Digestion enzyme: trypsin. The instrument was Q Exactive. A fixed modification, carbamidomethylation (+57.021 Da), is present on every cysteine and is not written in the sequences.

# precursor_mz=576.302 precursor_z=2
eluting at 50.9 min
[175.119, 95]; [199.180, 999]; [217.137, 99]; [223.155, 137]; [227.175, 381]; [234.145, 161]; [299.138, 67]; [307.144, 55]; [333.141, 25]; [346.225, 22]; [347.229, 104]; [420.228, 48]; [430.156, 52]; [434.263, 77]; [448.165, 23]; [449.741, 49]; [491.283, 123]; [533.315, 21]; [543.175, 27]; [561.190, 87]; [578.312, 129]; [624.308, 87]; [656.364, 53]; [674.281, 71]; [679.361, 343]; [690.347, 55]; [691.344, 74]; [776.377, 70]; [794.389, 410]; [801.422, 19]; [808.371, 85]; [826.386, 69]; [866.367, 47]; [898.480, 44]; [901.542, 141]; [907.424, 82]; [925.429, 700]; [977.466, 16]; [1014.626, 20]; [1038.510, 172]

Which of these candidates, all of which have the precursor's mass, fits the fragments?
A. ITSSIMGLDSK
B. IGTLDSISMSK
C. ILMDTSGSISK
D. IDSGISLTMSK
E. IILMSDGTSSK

Option C.

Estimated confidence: 0.99
Ions assigned:
a2: 199.180
b2: 227.175
y2: 234.145
TSGS internal: 333.141
y3: 347.229
y4: 434.263
y5: 491.283
y6: 578.312
y7: 679.361
y8-H2O: 776.377
y8: 794.389
y9-H2O: 907.424
y9: 925.429
y10: 1038.510